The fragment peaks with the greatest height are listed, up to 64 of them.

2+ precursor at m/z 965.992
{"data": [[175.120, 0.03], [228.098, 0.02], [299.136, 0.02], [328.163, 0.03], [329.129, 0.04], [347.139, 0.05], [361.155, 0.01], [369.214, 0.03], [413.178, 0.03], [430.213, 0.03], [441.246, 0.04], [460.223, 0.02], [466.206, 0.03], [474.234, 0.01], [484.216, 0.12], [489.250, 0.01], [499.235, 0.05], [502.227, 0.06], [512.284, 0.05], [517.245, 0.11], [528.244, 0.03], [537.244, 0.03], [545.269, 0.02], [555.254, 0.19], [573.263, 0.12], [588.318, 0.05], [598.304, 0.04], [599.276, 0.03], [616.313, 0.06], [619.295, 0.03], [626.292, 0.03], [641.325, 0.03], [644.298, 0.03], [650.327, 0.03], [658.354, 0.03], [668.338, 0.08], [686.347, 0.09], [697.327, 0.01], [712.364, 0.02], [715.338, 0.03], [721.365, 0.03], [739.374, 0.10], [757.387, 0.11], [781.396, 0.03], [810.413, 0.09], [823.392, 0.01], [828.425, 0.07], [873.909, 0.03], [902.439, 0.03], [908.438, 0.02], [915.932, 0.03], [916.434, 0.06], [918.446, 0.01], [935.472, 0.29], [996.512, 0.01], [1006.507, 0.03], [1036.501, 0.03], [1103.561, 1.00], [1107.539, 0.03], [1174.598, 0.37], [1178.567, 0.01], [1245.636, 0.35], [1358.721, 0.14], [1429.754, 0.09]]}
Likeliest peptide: SGTAGGAALAAPAPGPGSGGPGPR
Estimated probability: 90%
Could also be: none
Modifications: none
Chemical formula: C81H131N27O28
Theoretical neutral mass: 1929.9657 Da
Intensity explained: 74%
Protein match: Protein phosphatase 1 regulatory subunit 14B (PPP1R14B, Q96C90)
Location: 4-27
Order not shown by the fragments: S1-A7, P14-G15, P16-P23
Marked peaks:
  175.12 y1
  228.10 b3-H2O
  299.14 b4-H2O
  413.18 b6-H2O
  474.23 a7
  484.22 b7-H2O
  502.23 b7
  545.27 a8
  555.25 b8-H2O
  573.26 b8
  658.35 a9
  668.34 b9-H2O
  686.35 b9
  739.37 b10-H2O
  757.39 b10
  781.40 y9
  810.41 b11-H2O
  828.43 b11
  918.45 y11-NH3
  935.47 y11
  996.51 b13
  1006.51 y12
  1103.56 y13
  1174.60 y14
  1245.64 y15
  1358.72 y16
  1429.75 y17

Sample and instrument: Source organism: Homo sapiens. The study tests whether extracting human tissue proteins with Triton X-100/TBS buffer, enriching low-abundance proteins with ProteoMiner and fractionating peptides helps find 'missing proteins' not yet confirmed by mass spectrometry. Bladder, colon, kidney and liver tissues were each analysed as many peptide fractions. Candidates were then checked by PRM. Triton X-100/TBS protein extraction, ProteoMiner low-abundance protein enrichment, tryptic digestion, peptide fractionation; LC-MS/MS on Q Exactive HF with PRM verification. Conditions of this sample: material: bladder tissue; method: LC-MS/MS, Q Exactive HF. For these spectra the fragmentation method was HCD.